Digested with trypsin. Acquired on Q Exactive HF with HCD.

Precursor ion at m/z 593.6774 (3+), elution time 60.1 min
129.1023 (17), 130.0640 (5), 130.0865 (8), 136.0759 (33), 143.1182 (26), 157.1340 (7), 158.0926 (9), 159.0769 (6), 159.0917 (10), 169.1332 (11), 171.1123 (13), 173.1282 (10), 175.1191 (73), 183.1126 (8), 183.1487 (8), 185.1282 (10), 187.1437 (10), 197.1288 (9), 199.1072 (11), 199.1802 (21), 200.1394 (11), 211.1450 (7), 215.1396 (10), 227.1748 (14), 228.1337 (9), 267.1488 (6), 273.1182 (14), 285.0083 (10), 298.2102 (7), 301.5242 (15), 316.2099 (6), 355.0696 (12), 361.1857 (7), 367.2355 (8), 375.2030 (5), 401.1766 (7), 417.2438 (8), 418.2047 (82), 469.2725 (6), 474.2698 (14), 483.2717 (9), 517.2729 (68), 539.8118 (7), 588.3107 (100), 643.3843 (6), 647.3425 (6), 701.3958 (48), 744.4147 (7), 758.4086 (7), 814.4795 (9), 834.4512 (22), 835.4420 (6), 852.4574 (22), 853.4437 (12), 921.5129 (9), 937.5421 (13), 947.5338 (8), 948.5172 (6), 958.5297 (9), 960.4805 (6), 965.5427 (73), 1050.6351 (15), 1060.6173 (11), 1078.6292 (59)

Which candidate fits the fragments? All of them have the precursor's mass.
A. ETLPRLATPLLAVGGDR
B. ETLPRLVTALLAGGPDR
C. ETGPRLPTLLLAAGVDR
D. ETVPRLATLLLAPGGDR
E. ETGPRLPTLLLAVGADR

Option E.

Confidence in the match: near certain
Assignments: int AV-CO at 143.1182, int LA-CO at 157.1340, y1-NH3 at 158.0926, int TG at 159.0769, int AV at 171.1123, y1 at 175.1191, int LP-CO at 183.1487, int LA at 185.1282, int TL-CO at 187.1437, int TL-H2O at 197.1288, int PT at 199.1072, int LL-CO at 199.1802, int LP at 211.1450, int TL at 215.1396, int LL at 227.1748, int AVG at 228.1337, y2-NH3 at 273.1182, int LLA at 298.2102, y3 at 361.1857, y4-NH3 at 401.1766, y4 at 418.2047, b9-H2O 2+ at 474.2698, b9 2+ at 483.2717, y5 at 517.2729, b10 2+ at 539.8118, y6 at 588.3107, y7 at 701.3958, y8 at 814.4795, b8-H2O at 834.4512, b8 at 852.4574, a9 at 937.5421, b9-H2O at 947.5338, b9-NH3 at 948.5172, b9 at 965.5427, a10 at 1050.6351, b10-H2O at 1060.6173, b10 at 1078.6292